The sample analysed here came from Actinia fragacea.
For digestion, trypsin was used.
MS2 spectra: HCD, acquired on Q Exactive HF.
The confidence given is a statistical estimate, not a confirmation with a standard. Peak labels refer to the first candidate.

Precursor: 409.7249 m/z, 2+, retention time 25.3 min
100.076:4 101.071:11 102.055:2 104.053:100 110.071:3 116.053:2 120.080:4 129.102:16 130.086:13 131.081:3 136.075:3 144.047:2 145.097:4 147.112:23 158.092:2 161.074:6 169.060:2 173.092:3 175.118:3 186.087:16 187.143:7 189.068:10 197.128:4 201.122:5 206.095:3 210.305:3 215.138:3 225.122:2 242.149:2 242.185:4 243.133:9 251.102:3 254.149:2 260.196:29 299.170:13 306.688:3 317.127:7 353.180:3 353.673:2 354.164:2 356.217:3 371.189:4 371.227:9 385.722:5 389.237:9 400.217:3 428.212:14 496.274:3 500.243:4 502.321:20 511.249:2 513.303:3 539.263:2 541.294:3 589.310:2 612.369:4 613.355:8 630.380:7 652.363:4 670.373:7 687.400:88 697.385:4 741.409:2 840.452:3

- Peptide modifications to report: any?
  None to report.

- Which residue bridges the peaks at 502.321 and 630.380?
  Delta = 128.059; match: glutamine (Q) (residue mass 128.059).

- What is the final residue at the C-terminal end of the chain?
  Lysine (K)

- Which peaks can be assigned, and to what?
  y(1) +K: 147.112
y(2) +L: 260.196
y(3) +E: 389.237
y(4) +L: 502.321
y(5) +Q: 630.380
y(6) +G: 687.400
b(2) +MG: 189.068
b(3) +Q: 317.127
y(1)-18: 129.102
y(1)-17: 130.086
y(2)-18: 242.185
y(3)-18: 371.227
y(5)-18: 612.369
y(5)-17: 613.355
y(5)-18(2+): 306.688
y(6)-17: 670.373
a(2): 161.074
int(GQ-28): 158.092
int(GQ): 186.087
int(LE-28): 215.138
int(LE-18): 225.122
int(QL): 242.149
int(LE): 243.133
int(GQL): 299.170
int(QLE-18): 353.180
int(LEL): 356.217
int(QLE): 371.189
int(GQLE): 428.212
immonium Q: 101.071
immonium E: 102.055
immonium M: 104.053

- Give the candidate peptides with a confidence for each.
    MGQLELK: very strong, 99%

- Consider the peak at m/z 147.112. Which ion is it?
  m/z 147.112: y(1), the last residue (K), charge 1+.

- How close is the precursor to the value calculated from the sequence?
  Expected m/z 409.7257; deviation -1.9 ppm.